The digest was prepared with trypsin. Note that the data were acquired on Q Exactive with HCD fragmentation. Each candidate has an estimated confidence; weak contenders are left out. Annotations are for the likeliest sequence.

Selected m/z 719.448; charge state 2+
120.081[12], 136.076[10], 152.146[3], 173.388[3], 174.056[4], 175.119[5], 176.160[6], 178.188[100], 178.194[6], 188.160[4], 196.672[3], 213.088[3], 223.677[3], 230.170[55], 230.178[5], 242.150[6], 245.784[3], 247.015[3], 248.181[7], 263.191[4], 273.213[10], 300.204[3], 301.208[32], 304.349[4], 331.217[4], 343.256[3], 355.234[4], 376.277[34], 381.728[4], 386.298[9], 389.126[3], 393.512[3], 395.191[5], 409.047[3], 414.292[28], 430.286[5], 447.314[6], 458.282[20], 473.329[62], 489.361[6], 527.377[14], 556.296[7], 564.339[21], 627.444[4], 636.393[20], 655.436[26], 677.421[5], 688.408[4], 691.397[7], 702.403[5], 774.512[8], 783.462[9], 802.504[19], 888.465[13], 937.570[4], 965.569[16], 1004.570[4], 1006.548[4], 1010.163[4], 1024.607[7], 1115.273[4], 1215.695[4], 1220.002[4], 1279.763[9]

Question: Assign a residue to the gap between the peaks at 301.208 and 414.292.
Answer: The gap is 113.084, which matches leucine or isoleucine (L/I), residue mass 113.084.

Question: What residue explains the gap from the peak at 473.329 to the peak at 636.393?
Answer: Observed difference: 163.064. Matching residue: tyrosine (Y). Residue mass: 163.063.

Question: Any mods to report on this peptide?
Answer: Yes. To be listed: a TMT 6/10/11-plex tag on the N-terminus and a TMT 6/10/11-plex tag on K8.

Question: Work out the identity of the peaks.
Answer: 376.28 y1 +K(tmt), 473.33 y2 +P, 636.39 y3 +Y, 783.46 y4 +F, 1024.61 y6 +LQ, 301.21 b1 +(tmt)-A, 414.29 b2 +I, 527.38 b3 +L, 655.44 b4 +Q, 802.50 b5 +F, 965.57 b6 +Y, 273.21 a1, 386.30 a2, 627.44 a4, 774.51 a5, 937.57 a6, 242.15 int. LQ, 355.23 int. ILQ, 120.08 F immonium, 136.08 Y immonium, 230.17 whole tag

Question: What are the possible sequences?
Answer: (tmt)-AILQFYPK(tmt)
Conf.: 0.99

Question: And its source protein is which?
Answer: Angiotensin-converting enzyme (ACE, P12821), residues 797 to 804.

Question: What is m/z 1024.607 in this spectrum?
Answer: mz=1024.607; ion=y6; description=the last 6 residues (LQFYPK), charge 1+

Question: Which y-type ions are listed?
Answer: y1, y2, y3, y4 and y6.

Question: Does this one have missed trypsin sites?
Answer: No site was missed.